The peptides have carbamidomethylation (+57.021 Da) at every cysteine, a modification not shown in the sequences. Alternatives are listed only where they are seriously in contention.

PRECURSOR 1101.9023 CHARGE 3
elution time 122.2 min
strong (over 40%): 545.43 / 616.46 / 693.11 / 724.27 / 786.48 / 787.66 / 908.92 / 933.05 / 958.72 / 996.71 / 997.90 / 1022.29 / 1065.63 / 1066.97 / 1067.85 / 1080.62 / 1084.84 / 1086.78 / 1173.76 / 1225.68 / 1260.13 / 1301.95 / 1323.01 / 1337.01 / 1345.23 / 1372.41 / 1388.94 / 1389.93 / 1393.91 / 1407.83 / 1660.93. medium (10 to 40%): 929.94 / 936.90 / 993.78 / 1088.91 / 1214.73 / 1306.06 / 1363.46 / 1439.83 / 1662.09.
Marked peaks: 545.43 y5, 616.46 y6 +A, 786.48 y8 +GL, 996.71 y10 +PI, 1225.68 y12 +DN, 1388.94 y13 +Y, 1660.93 y16 +GNT, 1086.78 b9, 1173.76 b10 +S, 1301.95 b11 +Q, 958.72 b17^2+, 1260.13 b22^2+, 787.66 y8 M+1, 997.90 y10 M+1, 1389.93 y13 M+1, 1662.09 y16 M+1
Proposed sequence: LFTYK[Label:13C(6)15N(2)]NPTLSQTIQGNTYDNPIGLAAGFDK[Label:13C(6)15N(2)]
Confidence in the match: 90%
Molecular formula: C137[13C]12H227N33[15N]4O47; Calculated mass: 3302.6794 Da; Mass error: +1.7 ppm; Share of listed intensity explained: 45%; Cleavages seen: 10 of 29; Protein match: Dihydroorotate dehydrogenase (quinone) (pyrD, A0A0H3KAP8); Protein positions: 41-70; Residues the ladder does not order: L1-L9, T12-Q14, G15-T17, D19-N20, P21-I22, G23-L24, A26-K30

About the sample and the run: Derived from Staphylococcus aureus subsp. aureus str. Newman. The proteins underwent trypsin digestion. These are CID spectra. Fragment masses are of low resolution, good to about 0.5 m/z.